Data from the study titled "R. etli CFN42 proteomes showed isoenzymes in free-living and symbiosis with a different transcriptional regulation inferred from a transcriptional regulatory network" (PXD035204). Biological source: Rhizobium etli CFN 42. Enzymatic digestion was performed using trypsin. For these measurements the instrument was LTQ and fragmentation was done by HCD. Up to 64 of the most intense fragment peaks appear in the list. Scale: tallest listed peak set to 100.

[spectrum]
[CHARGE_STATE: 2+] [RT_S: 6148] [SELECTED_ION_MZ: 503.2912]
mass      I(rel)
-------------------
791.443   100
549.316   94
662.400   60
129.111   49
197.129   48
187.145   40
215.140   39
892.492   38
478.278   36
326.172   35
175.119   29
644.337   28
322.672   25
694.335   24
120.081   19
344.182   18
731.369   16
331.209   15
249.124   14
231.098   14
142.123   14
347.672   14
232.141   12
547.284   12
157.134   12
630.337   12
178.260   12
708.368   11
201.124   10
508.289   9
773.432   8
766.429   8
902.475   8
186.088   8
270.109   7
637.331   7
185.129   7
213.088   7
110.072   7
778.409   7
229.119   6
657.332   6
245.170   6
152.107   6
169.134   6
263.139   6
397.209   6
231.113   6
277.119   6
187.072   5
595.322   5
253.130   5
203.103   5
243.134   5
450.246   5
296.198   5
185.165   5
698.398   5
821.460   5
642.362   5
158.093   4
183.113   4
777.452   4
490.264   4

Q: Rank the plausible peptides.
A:
1) LTEIAFVGR: 99%

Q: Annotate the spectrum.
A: 120.081 imm. F, 157.134 int. IA-CO, 158.093 y1-NH3+, 175.119 y1+, 185.129 int. IA, 187.145 a2+, 197.129 b2-H2O+, 203.103 int. TE-CO, 213.088 int. TE-H2O, 215.140 b2+, 231.098 int. TE, 232.141 y2+, 243.134 int. EI, 326.172 b3-H2O+, 331.209 y3+, 344.182 b3+, 478.278 y4+, 549.316 y5+, 662.400 y6+, 773.432 y7-H2O+, 791.443 y7+, 892.492 y8+

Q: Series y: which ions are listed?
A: y1, y2, y3, y4, y5, y6, y7 and y8.

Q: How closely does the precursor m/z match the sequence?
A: Calculation gives m/z 503.2900, hence an error of +2.4 ppm.

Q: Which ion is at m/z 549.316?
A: At m/z 549.316 the ion is y5+, which denotes the last 5 residues (AFVGR), charge 1+.

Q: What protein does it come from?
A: 3-deoxy-D-manno-octulosonic acid transferase (kdtA, Q2KBY1), residues 320 to 328.